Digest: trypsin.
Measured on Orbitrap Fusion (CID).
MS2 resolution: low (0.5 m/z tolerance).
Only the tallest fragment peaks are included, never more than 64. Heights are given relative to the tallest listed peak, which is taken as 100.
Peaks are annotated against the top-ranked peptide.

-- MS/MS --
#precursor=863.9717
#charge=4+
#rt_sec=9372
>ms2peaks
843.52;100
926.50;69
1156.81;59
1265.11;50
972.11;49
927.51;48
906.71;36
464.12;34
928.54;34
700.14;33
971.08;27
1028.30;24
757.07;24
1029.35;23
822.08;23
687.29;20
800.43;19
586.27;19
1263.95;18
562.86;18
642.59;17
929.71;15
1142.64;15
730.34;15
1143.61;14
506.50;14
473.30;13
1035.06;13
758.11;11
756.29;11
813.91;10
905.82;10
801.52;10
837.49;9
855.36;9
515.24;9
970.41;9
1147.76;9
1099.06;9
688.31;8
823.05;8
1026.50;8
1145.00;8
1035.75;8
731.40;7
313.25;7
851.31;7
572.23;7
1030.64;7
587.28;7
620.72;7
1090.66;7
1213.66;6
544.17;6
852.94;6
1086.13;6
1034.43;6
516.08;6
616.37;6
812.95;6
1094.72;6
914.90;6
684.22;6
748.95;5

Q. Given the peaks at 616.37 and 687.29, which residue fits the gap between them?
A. Gap 70.92: alanine (A), residue mass 71.04.

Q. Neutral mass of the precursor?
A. The value is 3451.858 Da, the product of (m/z − 1.00728) and 4.

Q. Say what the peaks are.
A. {"515.24": "b7^2", "544.17": "y4", "616.37": "b3", "642.59": "y8^2", "687.29": "b4", "688.31": "b4 13C", "700.14": "y9^2", "730.34": "y5", "731.40": "y5 13C", "800.43": "b5", "801.52": "b5 13C", "822.08": "b12^2", "905.82": "y13^2 or b14-H2O^2", "914.90": "b14^2", "926.50": "y7", "927.51": "y7 13C", "970.41": "y14^2", "1028.30": "b16^2", "1035.06": "y15^2", "1099.06": "y16^2", "1142.64": "b8"}

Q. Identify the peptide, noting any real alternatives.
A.
1) [TMT6plex]-WAEALQTLDQQEADIIDK[TMT6plex]PVWLQQR 0.99

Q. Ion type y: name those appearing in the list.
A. y4, y5, y7, y8, y9, y14, y15 and y16.

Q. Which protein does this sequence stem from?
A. N-terminal acetyltransferase A complex auxiliary subunit NAA15 (PAPYR_9584, A0ABQ8UAQ7), residues 216 to 240.

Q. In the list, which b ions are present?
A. b3, b4, b5, b7, b8, b12, b14 and b16.

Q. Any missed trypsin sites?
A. The peptide contains none.